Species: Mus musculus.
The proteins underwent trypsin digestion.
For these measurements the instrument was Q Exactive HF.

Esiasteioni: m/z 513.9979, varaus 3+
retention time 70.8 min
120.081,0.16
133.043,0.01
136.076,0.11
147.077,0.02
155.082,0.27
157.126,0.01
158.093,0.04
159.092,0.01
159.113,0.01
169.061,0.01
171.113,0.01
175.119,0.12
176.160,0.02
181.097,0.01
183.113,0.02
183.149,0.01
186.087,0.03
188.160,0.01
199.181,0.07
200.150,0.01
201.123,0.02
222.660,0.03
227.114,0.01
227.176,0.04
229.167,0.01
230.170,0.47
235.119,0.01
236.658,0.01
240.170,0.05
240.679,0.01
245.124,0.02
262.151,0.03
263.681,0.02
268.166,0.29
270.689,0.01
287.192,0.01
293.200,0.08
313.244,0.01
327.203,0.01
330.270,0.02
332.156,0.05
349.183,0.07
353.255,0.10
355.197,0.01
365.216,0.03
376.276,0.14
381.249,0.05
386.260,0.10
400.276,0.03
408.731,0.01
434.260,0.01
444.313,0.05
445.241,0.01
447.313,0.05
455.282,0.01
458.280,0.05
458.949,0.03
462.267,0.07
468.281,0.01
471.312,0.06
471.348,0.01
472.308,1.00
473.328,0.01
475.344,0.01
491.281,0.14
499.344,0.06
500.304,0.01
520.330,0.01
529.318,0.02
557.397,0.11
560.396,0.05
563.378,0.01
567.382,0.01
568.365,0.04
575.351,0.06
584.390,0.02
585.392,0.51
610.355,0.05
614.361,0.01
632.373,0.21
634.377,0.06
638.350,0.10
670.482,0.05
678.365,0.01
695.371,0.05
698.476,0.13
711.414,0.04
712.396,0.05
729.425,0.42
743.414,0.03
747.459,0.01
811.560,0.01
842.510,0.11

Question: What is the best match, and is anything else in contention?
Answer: NK(+229.16)LILPGLISSR
Confidence: 0.99

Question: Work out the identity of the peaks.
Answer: internal-PG 155.082, y1-NH3 158.093, internal-GL 171.113, y1 175.119, internal-IS-H2O 183.113, internal-LI-CO 199.181, internal-IS 201.123, internal-LI 227.176, intact tag 230.170, b2 2+ 236.658, y2-NH3 245.124, y2 262.151, internal-LPG 268.166, b3 2+ 293.200, y3-NH3 332.156, y3 349.183, y7 2+ 365.216, internal-ILPG 381.249, a2 444.313, y4-NH3 445.241, b2-NH3 455.282, y4 462.267, internal-PGLIS 468.281, internal-K(+229.16)L 471.348, b2 472.308, a3 557.397, b3-H2O 567.382, b3-NH3 568.365, y5 575.351, b3 585.392, y6-H2O 614.361, y6 632.373, a4 670.482, b4 698.476, y7-H2O 711.414, y7-NH3 712.396, y7 729.425, b5 811.560, y8 842.510

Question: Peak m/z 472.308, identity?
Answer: What appears at m/z 472.308 is b2, namely the first 2 residues (NK), charge 1+.

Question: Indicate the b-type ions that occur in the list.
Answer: b2, b3, b4 and b5.

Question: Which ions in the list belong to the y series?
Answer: y1, y2, y3, y4, y5, y6, y7 and y8.

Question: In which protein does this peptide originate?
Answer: Selenium-binding protein 2 (Selenbp2, Q63836), residues 92 to 103 (other genes whose proteins hold it: 1).